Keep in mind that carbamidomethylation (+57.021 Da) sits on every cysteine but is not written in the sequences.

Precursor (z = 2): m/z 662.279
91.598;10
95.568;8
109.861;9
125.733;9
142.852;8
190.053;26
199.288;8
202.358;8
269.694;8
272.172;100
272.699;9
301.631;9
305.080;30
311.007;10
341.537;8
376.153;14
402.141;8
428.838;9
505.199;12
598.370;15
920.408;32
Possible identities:
1) (+42.01)-M(+15.99)DVTSSSGGGDPR	strong
Monoisotopic mass: 1322.5409 Da
Bond coverage: 5 of 12
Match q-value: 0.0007
Source protein: C-Maf-inducing protein (Cmip, Q9D486)
Neutral mass: 1322.543 Da
Order taken from the database: S5-D11, P12-R13
Matched peaks: 272.172 (y_2+ +PR), 920.408 (y_10+), 190.053 (b_1+ +(+42.01)-M(+15.99)), 305.080 (b_2+ +D), 505.199 (b_4+ +VT), 376.153 (a_3+)

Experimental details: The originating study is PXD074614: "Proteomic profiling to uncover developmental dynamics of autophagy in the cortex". organism=Mus musculus. Cortical synaptosomes by differential centrifugation, SDS lysis, FASP trypsin digestion, C18 StageTip desalting; nanoLC C18 100 min gradient on Q Exactive, data-dependent top-10 MS/MS, label-free, technical triplicates. Experimental condition: material: cortical synaptosomes; genotype: wild type; time: postnatal day 5. Proteolytic enzyme: trypsin. Source instrument: Q Exactive.